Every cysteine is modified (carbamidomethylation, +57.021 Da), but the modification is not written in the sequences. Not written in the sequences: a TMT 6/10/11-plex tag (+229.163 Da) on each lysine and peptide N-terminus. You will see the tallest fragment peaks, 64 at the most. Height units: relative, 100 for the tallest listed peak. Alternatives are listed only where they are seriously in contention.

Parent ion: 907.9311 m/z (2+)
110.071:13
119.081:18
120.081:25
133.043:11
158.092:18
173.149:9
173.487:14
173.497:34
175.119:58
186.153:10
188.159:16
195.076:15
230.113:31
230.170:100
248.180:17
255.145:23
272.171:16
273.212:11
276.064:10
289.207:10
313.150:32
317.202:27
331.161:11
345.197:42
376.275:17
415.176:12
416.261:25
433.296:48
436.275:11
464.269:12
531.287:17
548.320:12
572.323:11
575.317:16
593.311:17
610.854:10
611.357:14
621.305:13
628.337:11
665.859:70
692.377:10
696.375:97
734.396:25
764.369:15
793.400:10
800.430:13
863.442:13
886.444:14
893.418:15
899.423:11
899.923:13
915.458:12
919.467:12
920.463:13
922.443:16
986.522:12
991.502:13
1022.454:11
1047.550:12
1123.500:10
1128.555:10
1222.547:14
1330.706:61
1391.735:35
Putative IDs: {"SFEGNEETFLCPR": 0.99}
Modifications: only the fixed ones | Formula: C76[13C]4H120N19[15N]O26S | Explained intensity: 34% | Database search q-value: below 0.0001
Labelled peaks: 120.081 = F immonium, 133.043 = C(cam) immonium, 158.092 = y1-NH3+, 175.119 = y1+, 230.170 = tag ion, 255.145 = y2-NH3+, 272.171 = y2+, 289.207 = a1+, 317.202 = b1+, 415.176 = y3-NH3+, 436.275 = a2+, 464.269 = b2+, 593.311 = b3+, 764.369 = b5+, 793.400 = y6+, 893.418 = b6+, 899.423 = precursor-NH3++, 899.923 = precursor-NH3++ M+1, 922.443 = y7+, 1022.454 = b7+, 1123.500 = b8+, 1222.547 = y10+

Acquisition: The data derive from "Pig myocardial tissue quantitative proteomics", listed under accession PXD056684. Sampled organism(s): Sus scrofa domesticus. Sample details: strain: Large White; material: myocardial tissue. Protein digestion was performed with trypsin. Instrument and fragmentation method: Orbitrap Fusion, HCD.